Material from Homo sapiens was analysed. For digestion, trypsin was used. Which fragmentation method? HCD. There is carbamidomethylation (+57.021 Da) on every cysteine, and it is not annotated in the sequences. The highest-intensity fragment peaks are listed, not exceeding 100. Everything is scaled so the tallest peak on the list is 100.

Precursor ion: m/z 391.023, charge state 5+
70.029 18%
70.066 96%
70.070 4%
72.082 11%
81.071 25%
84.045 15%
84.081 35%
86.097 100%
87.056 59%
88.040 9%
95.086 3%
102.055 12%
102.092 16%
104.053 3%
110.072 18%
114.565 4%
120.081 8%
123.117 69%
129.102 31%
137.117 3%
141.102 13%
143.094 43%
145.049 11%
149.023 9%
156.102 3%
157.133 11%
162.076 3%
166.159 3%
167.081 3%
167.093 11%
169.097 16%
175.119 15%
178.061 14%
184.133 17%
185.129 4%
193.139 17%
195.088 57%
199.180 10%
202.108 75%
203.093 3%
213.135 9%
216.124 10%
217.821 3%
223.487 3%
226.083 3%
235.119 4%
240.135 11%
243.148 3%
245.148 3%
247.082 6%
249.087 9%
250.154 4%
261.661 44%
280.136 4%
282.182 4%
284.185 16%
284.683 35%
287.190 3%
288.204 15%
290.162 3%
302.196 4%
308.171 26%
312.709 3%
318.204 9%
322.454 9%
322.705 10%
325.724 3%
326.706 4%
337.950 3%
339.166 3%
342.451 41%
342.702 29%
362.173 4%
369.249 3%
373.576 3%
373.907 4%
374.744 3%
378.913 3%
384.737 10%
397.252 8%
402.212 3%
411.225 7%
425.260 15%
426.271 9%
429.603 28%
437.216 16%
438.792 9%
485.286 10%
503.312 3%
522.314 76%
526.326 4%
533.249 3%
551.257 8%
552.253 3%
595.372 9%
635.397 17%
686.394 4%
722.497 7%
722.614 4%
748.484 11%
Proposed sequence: GHLENNPALEKLLPHIR (confidence 0.99)
Mods: none
Molecular formula: C87H143N27O24
Calculated monoisotopic mass: 1950.0799 Da
Intensity explained: 53%
Backbone bonds with an ion: 15 of 16
Source protein: Large ribosomal subunit protein uL10 (RPLP0, P05388)
Position in protein: 67-83
Species: Homo sapiens
Ion assignments: immonium P 70.066; immonium E-18 84.045; immonium K-17 84.081; immonium L/I 86.097; immonium N 87.056; immonium E 102.055; immonium H 110.072; PA-28 internal 141.102; AL-28 internal 157.133; a2 167.093; PA internal 169.097; y1 175.119; AL internal 185.129; b2 195.088; y3(2+) 213.135; PH internal 235.119; y4(2+) 261.661; PAL internal 282.182; y2 288.204; b3-18 290.162; b3 308.171; y5(2+) 318.204; y9(3+) 373.576; y9(3+) isotope 373.907; y6(2+) 374.744; y10(3+) 397.252; PALE internal 411.225; y3 425.260; y11(3+) 429.603; b4 437.216; y7(2+) 438.792; y8(2+) 503.312; y4 522.314; b5-18 533.249; b5 551.257; y10(2+) 595.372; y5 635.397; y6 748.484